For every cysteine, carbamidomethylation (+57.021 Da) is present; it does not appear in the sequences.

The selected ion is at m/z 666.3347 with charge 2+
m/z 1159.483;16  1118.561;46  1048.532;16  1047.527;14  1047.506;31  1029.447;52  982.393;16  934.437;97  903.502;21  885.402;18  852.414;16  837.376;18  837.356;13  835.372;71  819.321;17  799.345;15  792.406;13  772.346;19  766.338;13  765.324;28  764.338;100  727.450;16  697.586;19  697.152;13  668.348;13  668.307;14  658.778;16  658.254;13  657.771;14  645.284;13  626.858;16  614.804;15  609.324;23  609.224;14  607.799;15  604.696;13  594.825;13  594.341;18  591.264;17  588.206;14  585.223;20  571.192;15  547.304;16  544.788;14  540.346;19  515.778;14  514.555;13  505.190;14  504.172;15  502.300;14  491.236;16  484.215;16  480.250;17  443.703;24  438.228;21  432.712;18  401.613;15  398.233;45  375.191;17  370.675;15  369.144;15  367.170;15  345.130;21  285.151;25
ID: NVALVAGDTENTK
Confidence: 0.99
Mods: none
Molecular formula: C55H94N16O22
Theoretical neutral mass: 1330.6729 Da
Precursor mass error: -13.5 ppm
Intensity explained: 33%
Bonds covered: 7 of 12
Measured neutral mass: 1330.655 Da
Fragment matches: 491.24 is y4, 764.34 is y7, 835.37 is y8, 934.44 is y9, 1047.53 is y10, 1118.56 is y11, 609.32 is y12^2, 285.15 is b3, 398.23 is b4, 1048.53 is y10+i

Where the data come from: Sample details: organism: Macaca fascicularis; material: sperm. enzyme=trypsin. Note that the instrument was timsTOF Pro.